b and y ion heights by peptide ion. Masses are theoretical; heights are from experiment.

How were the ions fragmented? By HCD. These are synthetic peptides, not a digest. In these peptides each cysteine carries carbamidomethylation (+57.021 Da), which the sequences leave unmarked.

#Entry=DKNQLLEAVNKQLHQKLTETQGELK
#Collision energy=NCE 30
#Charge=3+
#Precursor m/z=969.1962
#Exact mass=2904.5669
#m/z,intensidad,asignación
147.113,40,y1
244.129,30,b2
260.197,24,y2
358.172,15,b3
446.261,19,y4
486.231,20,b4
599.315,28,b5
675.367,19,y6
706.381,19,y12(2+)
712.399,19,b6
804.410,12,y7
816.447,17,b14(2+)
841.441,15,b7
880.476,26,b15(2+)
905.457,39,y8
912.479,12,b8
944.524,26,b16(2+)
948.021,28,y16(2+)
997.555,24,y17(2+)
1018.542,19,y9
1033.074,45,y18(2+)
1097.595,82,y19(2+)
1146.636,23,y10
1154.137,100,y20(2+)
1210.679,35,y21(2+)
1274.695,36,y11
1274.708,36,y22(2+)
1331.730,16,y23(2+)
END

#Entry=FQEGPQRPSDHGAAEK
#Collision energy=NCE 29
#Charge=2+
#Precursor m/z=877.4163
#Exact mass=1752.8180
#m/z,intensidad,asignación
347.193,24,y3
475.251,29,y5
612.310,73,y6
668.805,35,b12(2+)
675.331,32,y13(2+)
704.324,47,b13(2+)
739.842,73,b14(2+)
739.853,73,y14(2+)
804.363,100,b15(2+)
843.411,25,b7
1142.522,81,b10
1279.581,19,b11
1407.640,20,b13
END

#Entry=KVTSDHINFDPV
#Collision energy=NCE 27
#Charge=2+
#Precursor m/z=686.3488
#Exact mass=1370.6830
#m/z,intensidad,asignación
215.139,100,y2
228.171,3,b2
329.218,1,b3
330.166,11,y3
391.214,1,b7(2+)
448.235,5,b8(2+)
477.234,1,y4
521.769,3,b9(2+)
531.277,3,b5
579.283,32,b10(2+)
591.277,1,y5
627.809,6,b11(2+)
668.336,6,b6
781.420,13,b7
841.420,1,y7
895.463,7,b8
1042.532,12,b9
1144.527,8,y10
1157.559,80,b10
1243.595,2,y11
END

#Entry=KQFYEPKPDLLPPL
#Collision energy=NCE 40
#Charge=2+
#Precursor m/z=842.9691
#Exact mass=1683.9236
#m/z,intensidad,asignación
132.102,1,y1
229.155,100,y2
257.161,4,b2
326.207,79,y3
404.229,3,b3
509.771,1,b8(2+)
567.285,1,b9(2+)
696.335,6,b5
714.892,1,y12(2+)
921.483,1,b7
1018.536,1,b8
1133.563,1,b9
1246.647,1,b10
1359.731,1,b11
END

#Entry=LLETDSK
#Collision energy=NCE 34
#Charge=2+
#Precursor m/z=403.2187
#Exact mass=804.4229
#m/z,intensidad,asignación
147.113,34,y1
227.175,14,b2
234.145,100,y2
349.172,27,y3
356.218,1,b3
450.219,36,y4
579.262,59,y5
692.346,42,y6
END

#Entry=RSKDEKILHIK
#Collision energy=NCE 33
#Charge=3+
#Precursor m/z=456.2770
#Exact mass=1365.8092
#m/z,intensidad,asignación
147.113,72,y1
244.135,7,b4(2+)
244.140,7,b2
260.197,23,y2
372.235,7,b3
372.704,22,b6(2+)
397.256,22,y3
429.246,11,b7(2+)
440.784,12,y7(2+)
487.262,100,b4
510.340,35,y4
554.317,98,b9(2+)
610.859,14,b10(2+)
616.305,22,b5
623.424,44,y5
744.400,12,b6
751.519,7,y6
857.484,8,b7
970.568,13,b8
END

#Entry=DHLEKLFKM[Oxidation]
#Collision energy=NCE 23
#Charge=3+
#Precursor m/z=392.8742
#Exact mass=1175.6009
#m/z,intensidad,asignación
166.053,21,y1
221.112,3,y3(2+)
253.093,88,b2
277.654,47,y4(2+)
294.148,21,y2
312.161,5,b5(2+)
341.701,21,y5(2+)
366.177,34,b3
368.703,37,b6(2+)
406.223,11,y6(2+)
441.217,99,y3
462.765,100,y7(2+)
495.220,47,b4
506.285,23,b8(2+)
531.294,9,y8(2+)
554.301,39,y4
623.315,25,b5
682.396,7,y5
811.438,3,y6
END

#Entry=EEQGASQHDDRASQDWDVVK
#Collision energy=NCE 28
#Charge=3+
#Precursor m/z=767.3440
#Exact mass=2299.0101
#m/z,intensidad,asignación
147.113,30,y1
246.181,23,y2
259.092,18,b2
345.250,17,y3
387.151,9,b3
444.173,2,b4
460.277,4,y4
515.210,5,b5
602.309,9,y10(2+)
646.356,23,y5
659.823,52,y11(2+)
717.336,21,y12(2+)
770.325,1,b14(2+)
785.866,33,y13(2+)
827.838,12,b15(2+)
849.895,15,y14(2+)
867.359,2,b8
893.411,68,y15(2+)
928.930,25,y16(2+)
957.440,100,y17(2+)
978.391,38,b17(2+)
982.386,12,b9
1021.470,31,y18(2+)
1027.925,21,b18(2+)
1047.510,4,y9
1077.460,10,b19(2+)
1203.612,2,y10
END

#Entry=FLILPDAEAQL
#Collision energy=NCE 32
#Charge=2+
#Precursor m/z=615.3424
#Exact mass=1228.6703
#m/z,intensidad,asignación
132.102,26,y1
260.160,12,y2
261.160,100,b2
331.198,6,y3
374.244,65,b3
487.328,15,b4
699.408,8,b6
743.357,30,y7
770.445,15,b7
856.441,9,y8
899.487,20,b8
END

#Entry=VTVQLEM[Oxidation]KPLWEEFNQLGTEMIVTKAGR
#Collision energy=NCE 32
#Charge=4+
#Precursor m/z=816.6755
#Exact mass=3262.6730
#m/z,intensidad,asignación
175.119,14,y1
201.123,96,b2
216.140,4,y4(2+)
232.140,18,y2
266.664,5,y5(2+)
303.178,36,y3
316.198,6,y6(2+)
372.740,9,y7(2+)
428.250,20,b4
431.272,25,y4
438.260,13,y8(2+)
502.781,10,y9(2+)
532.320,66,y5
541.334,11,b5
553.305,16,y10(2+)
578.326,3,b10(2+)
581.816,52,y11(2+)
631.389,83,y6
638.358,45,y12(2+)
670.377,9,b6
671.365,6,b11(2+)
702.387,16,y13(2+)
735.887,5,b12(2+)
744.473,38,y7
759.409,26,y14(2+)
800.408,4,b13(2+)
816.430,83,y21(3+)
832.943,25,y15(2+)
865.442,7,y22(3+)
875.513,42,y8
897.464,19,y16(2+)
908.456,8,y23(3+)
930.964,7,b15(2+)
945.507,7,b8
946.151,15,y24(3+)
961.986,11,y17(2+)
1004.556,29,y9
1055.025,15,y18(2+)
1055.542,18,y27(3+)
1105.603,22,y10
1155.644,8,b10
1160.094,28,y20(2+)
1162.625,100,y11
1275.709,34,y12
1403.767,7,y13
1517.810,6,y14
END

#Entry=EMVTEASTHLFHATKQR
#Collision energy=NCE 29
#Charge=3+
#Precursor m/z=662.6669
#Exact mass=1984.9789
#m/z,intensidad,asignación
175.119,13,y1
261.090,24,b2
303.178,3,y2
360.159,4,b3
370.712,5,y6(2+)
532.320,4,y4
569.317,6,y9(2+)
603.357,7,y5
619.841,7,y10(2+)
663.357,25,y11(2+)
698.876,47,y12(2+)
740.416,9,y6
763.397,42,y13(2+)
813.921,100,y14(2+)
863.455,49,y15(2+)
887.485,12,y7
928.975,3,y16(2+)
1000.569,6,y8
END

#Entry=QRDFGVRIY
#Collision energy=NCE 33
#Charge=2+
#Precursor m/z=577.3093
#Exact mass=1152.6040
#m/z,intensidad,asignación
182.081,31,y1
285.167,13,b2
295.165,11,y2
400.194,42,b3
430.230,100,b7(2+)
451.266,15,y3
486.772,34,b8(2+)
513.280,11,y8(2+)
550.335,7,y4
604.284,19,b5
607.356,35,y5
703.352,26,b6
754.425,70,y6
869.452,58,y7
END